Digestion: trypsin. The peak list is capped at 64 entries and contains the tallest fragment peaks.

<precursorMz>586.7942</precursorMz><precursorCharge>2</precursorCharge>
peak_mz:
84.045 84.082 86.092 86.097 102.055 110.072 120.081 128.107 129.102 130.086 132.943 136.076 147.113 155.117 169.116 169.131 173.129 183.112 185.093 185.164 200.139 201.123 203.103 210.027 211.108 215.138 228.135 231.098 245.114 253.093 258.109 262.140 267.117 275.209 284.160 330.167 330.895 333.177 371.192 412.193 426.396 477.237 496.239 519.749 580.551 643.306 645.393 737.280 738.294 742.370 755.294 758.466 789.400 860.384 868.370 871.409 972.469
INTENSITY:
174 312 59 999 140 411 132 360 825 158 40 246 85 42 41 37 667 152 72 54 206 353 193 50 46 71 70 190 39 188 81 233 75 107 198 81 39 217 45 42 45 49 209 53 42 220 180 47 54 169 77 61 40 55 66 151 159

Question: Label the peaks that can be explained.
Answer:
m/z 84.045: imm(E-H2O)
m/z 84.082: imm(K-NH3)
m/z 102.055: imm(E)
m/z 120.081: imm(F)
m/z 136.076: imm(Y)
m/z 173.129: a2
m/z 183.112: b2-H2O
m/z 201.123: b2
m/z 245.114: y2-NH3
m/z 262.140: y2
m/z 284.160: b3-H2O
m/z 330.167: internal-TEV
m/z 333.177: y3
m/z 477.237: internal-TEVF
m/z 496.239: y4
m/z 643.306: y5
m/z 742.370: y6
m/z 871.409: y7
m/z 972.469: y8

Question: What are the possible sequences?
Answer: VTTEVFYAKN[+0.9840]
Probability: 99%

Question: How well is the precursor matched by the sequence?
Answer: The theoretical m/z is 586.7953, which gives an error of -1.9 ppm.

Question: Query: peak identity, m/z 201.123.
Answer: m/z 201.123 is labelled b2, which refers to the first 2 residues (VT), charge 1+.

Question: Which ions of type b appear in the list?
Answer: b2.

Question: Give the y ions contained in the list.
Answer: y2, y3, y4, y5, y6, y7 and y8.